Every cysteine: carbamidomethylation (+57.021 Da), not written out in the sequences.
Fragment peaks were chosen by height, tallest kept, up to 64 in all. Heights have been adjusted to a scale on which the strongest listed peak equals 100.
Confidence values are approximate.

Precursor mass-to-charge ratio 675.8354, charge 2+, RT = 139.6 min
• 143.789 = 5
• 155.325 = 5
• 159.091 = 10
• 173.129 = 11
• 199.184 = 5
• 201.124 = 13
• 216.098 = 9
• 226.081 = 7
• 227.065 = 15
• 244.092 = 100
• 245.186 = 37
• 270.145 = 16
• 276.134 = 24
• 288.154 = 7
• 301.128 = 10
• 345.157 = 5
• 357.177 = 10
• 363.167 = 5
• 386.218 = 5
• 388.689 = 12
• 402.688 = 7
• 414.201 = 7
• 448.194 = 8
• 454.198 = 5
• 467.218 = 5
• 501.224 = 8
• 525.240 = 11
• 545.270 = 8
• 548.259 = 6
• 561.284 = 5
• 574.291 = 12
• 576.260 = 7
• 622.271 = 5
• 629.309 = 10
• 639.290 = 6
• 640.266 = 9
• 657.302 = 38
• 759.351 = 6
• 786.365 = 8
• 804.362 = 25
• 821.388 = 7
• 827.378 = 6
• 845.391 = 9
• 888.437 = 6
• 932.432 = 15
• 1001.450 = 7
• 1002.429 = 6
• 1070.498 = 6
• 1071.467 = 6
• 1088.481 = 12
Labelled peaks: 245.186 is y2, 244.092 is b2, 357.177 is b3, 414.201 is b4, 657.302 is b6, 804.362 is b7, 932.432 is b8, 226.081 is b2-H2O, 227.065 is b2-NH3, 454.198 is b5-NH3, 639.290 is b6-H2O, 640.266 is b6-NH3, 786.365 is b7-H2O, 1001.450 is b9-H2O, 1002.429 is b9-NH3, 1088.481 is b10-H2O, 216.098 is a2, 629.309 is a6, 173.129 is internal SL-CO, 201.124 is internal SL, 270.145 is internal SSL-H2O, 276.134 is internal FQ, 288.154 is internal SSL, 301.128 is internal GGW, 345.157 is internal FQS-H2O, 363.167 is internal FQS, 159.091 is Imm-W
Assignment: DQLGGWFQSSLL (prob. 99%)
Formula: C62H91N15O19; Calculated monoisotopic mass: 1349.6616 Da; Mass error: -3.9 ppm; Intensity explained: 73%; Bond coverage: 7 of 11; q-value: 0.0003; Measured neutral mass: 1349.656 Da

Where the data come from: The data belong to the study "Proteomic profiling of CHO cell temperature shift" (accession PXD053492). Derived from Cricetulus griseus. The study asks how lowering culture temperature changes the proteome of a monoclonal antibody-producing CHO-K1 cell line. Shake-flask cultures were grown at 37 °C, and after 48 h some flasks were shifted to 31 °C while the others stayed at 37 °C. Cells were sampled for label-free LC-MS/MS proteomics. Experimental condition: strain: CHO-K1 (monoclonal antibody producing); material: cells; medium: SFM-II; treatment: 37 °C (no shift). Digestion was done with trypsin. Instrument = Orbitrap Eclipse; fragmentation = HCD.